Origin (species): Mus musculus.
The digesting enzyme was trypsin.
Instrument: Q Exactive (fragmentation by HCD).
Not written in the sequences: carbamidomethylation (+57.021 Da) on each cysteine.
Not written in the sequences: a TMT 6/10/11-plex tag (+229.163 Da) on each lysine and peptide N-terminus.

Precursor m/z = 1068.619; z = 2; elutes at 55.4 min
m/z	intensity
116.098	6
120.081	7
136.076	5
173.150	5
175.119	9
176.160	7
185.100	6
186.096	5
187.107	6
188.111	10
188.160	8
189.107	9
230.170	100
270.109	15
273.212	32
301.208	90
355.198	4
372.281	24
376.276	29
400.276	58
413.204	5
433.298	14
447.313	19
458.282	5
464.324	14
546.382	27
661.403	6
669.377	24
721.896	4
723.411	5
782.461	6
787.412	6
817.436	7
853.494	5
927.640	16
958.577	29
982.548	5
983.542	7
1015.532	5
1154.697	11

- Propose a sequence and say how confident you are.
  AVPGDLAEPVPSLDLGK (99%)

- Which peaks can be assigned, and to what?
  cleaved tag 230.170, int. PGD 270.109, a1 273.212, b1 301.208, a2 372.281, y1 376.276, b2 400.276, int. PSLD 413.204, y2 433.298, y3 546.382, y4 661.403, b5 669.377, b6 782.461, b7 853.494, y7 958.577, b8 982.548, y9 1154.697